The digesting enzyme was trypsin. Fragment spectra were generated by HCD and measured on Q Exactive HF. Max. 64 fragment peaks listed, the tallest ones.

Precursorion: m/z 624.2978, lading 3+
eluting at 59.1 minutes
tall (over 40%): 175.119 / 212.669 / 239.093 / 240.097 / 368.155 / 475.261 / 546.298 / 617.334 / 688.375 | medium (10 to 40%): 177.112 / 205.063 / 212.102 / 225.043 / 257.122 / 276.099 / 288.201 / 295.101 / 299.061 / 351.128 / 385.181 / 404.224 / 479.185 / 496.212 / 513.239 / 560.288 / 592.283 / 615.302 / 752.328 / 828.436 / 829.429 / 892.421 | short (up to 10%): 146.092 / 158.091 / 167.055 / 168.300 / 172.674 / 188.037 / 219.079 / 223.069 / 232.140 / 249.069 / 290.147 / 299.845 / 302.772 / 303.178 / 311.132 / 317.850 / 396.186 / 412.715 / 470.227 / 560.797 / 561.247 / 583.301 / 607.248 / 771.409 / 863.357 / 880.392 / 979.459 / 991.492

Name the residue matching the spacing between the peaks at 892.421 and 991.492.
The peaks are 99.071 apart, matching valine (V) with residue mass 99.068.

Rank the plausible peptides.
[Gln->pyro-Glu]-QQQQQQQVGM[Oxidation]AAAATAGR [99%]

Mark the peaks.
- 158.091: y1-17
- 175.119: y1
- 205.063: internal GM[Oxidation]
- 212.102: a2
- 219.079: internal M[Oxidation]A
- 223.069: b2-17
- 232.140: y2
- 240.097: b2
- 257.122: internal QQ
- 276.099: internal GM[Oxidation]A
- 303.178: y3
- 351.128: b3-17
- 368.155: b3
- 385.181: internal QQQ
- 404.224: y4
- 475.261: y5
- 479.185: b4-17
- 496.212: b4
- 513.239: internal QQQQ
- 546.298: y6
- 560.288: y12^2
- 607.248: b5-17
- 615.302: y13-18^2
- 617.334: y7
- 688.375: y8
- 752.328: b6
- 771.409: y9-64
- 863.357: b7-17
- 880.392: b7
- 892.421: y10
- 979.459: b8
- 991.492: y11

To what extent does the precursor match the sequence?
m/z (calc) = 624.2990; error = -1.9 ppm.

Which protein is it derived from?
Polymerase nucleotidyl transferase domain-containing protein (CHLRE_12g552650v5, A0A2K3D616), residues 1340 to 1357.

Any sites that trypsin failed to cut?
No, none.